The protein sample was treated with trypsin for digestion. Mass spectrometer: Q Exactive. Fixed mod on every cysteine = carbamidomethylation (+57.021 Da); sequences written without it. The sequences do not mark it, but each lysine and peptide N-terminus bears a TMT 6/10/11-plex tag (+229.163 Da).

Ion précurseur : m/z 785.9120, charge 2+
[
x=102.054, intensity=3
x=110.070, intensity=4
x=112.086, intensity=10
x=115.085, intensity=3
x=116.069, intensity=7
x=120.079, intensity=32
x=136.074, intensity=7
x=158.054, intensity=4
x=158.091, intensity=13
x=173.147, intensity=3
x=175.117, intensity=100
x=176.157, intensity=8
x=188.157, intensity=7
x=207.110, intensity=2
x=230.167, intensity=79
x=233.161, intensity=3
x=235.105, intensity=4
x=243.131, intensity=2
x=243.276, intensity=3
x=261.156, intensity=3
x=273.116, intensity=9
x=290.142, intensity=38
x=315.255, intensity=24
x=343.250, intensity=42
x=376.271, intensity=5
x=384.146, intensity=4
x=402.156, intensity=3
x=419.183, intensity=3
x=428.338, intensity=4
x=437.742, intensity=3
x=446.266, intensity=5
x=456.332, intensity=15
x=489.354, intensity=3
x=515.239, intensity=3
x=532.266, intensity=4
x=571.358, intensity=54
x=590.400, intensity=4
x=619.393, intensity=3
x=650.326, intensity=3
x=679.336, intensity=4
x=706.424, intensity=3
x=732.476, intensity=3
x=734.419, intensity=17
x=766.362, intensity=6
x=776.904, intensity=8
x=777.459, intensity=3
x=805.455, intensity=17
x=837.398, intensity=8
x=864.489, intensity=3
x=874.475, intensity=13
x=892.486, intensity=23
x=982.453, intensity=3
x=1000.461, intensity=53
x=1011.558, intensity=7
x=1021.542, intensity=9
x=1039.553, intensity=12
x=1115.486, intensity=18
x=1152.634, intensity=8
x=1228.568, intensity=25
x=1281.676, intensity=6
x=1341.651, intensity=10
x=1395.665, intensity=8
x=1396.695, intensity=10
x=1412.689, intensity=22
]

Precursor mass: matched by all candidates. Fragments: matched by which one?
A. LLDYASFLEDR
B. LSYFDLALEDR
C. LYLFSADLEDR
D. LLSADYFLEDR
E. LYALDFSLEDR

A. b and y ions matched to peaks: 20 for A, 10 for B, 11 for C, 14 for D and 12 for E.

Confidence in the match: 0.99
Annotation:
102.05 → E immonium
112.09 → R-NH3 immonium
120.08 → F immonium
136.07 → Y immonium
158.09 → y1-NH3
175.12 → y1
207.11 → YA-CO internal
230.17 → cleaved tag
233.16 → FL-CO internal
235.11 → YA internal
243.13 → LE internal
261.16 → FL internal
273.12 → y2-NH3
290.14 → y2
315.26 → a1
343.25 → b1
402.16 → y3-NH3
419.18 → y3
428.34 → a2
456.33 → b2
515.24 → y4-NH3
532.27 → y4
571.36 → b3
679.34 → y5
706.42 → a4
734.42 → b4
766.36 → y6
776.90 → parent-H2O^2
777.46 → a5
805.46 → b5
837.40 → y7
864.49 → a6
874.48 → b6-H2O
892.49 → b6
982.45 → y8-H2O
1000.46 → y8
1011.56 → a7
1021.54 → b7-H2O
1039.55 → b7
1115.49 → y9
1152.63 → b8
1228.57 → y10
1281.68 → b9
1396.70 → b10